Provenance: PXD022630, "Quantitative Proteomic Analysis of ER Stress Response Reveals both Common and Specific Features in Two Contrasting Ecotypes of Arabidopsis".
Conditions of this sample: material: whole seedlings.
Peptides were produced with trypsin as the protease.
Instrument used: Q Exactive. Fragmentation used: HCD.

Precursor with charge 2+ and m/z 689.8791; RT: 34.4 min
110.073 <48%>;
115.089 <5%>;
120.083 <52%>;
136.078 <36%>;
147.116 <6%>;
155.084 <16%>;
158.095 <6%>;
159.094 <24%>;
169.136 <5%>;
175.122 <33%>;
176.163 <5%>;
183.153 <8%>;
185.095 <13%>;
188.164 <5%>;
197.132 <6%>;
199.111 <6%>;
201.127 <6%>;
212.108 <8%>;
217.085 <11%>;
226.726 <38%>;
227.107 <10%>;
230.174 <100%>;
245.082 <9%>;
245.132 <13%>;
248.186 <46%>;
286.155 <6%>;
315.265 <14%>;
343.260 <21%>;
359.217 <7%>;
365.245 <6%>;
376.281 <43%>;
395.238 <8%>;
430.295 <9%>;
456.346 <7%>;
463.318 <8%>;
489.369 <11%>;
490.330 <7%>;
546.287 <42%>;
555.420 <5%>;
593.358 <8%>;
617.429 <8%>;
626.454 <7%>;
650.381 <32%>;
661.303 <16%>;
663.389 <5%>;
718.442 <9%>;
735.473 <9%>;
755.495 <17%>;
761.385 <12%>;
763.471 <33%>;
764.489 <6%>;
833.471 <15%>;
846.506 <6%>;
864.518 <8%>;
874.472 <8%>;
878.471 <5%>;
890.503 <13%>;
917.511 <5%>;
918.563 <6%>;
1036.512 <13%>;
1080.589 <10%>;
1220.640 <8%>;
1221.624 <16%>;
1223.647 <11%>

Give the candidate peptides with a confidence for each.
(tmt)-LFLDN(deam)GWQR [0.99]

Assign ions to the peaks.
{"230.17": "tag ion", "120.08": "F immonium", "546.29": "y4", "175.12": "y1", "159.09": "W immonium", "343.26": "b1", "833.47": "b5", "315.27": "a1", "890.50": "b6", "1036.51": "y8", "718.44": "b4", "490.33": "b2", "158.10": "y1-NH3", "286.16": "y2-NH3"}